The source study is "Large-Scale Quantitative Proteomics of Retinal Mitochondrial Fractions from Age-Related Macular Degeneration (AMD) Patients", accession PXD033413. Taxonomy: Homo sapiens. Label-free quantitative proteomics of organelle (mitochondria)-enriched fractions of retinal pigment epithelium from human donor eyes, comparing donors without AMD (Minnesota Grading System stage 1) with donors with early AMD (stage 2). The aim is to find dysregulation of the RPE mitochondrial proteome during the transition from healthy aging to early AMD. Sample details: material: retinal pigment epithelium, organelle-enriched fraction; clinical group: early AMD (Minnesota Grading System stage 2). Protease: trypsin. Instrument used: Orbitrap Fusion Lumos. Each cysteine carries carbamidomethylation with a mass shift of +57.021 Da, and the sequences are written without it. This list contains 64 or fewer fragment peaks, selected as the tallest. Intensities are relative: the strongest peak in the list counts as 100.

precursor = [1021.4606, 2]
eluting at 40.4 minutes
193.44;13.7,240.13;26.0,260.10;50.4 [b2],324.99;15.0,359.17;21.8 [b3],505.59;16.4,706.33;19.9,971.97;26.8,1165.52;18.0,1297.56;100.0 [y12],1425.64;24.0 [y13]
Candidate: MQVEEKPDVTYSDVGGCK (60%)
Neutral mass: 2040.907 Da